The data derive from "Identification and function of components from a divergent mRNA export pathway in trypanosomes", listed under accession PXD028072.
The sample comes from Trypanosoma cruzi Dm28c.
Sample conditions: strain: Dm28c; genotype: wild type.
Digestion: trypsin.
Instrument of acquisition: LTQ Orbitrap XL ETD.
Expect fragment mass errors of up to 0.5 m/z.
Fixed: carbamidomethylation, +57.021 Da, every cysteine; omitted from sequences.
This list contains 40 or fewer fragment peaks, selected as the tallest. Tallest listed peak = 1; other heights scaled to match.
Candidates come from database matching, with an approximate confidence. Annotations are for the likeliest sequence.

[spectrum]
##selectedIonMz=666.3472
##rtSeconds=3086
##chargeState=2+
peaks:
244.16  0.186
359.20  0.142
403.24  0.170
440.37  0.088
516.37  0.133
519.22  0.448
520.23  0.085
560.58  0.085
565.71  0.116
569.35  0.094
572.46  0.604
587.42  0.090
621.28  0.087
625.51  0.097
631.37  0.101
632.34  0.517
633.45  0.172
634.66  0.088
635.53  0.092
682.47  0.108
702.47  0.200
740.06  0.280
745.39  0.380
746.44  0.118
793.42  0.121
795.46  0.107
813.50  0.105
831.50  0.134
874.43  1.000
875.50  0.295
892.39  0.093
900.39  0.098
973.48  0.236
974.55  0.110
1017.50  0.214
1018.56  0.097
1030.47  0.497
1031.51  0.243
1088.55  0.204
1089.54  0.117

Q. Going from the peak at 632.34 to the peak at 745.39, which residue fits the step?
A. The interval measures 113.05 and matches leucine or isoleucine (L/I), residue mass 113.08.

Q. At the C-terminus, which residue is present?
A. K (lysine).

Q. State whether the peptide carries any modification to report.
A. No, none.

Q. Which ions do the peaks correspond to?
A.
- 244.16: y2
- 359.20: y3 or b4
- 519.22: y4
- 520.23: y4 13C
- 569.35: b6-18
- 572.46: y10^2+
- 587.42: b6
- 632.34: y5
- 633.45: y5 13C
- 682.47: b7-18
- 745.39: y6
- 746.44: y6 13C
- 795.46: b8-18
- 813.50: b8
- 874.43: y7
- 875.50: y7 13C
- 973.48: y8 or b9
- 1030.47: y9
- 1031.51: y9 13C
- 1088.55: b10
- 1089.54: b10 13C

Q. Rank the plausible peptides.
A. TSIGVELICDPK - confident

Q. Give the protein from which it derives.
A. ABC transporter (TCDM_08166, V5D8T8), residues 222 to 233.

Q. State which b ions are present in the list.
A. b6, b8 and b10.

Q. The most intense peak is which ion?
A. The ion at m/z 874.43 is y7, corresponding to the last 7 residues (ELICDPK), charge 1+.

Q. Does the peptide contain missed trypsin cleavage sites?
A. None were missed.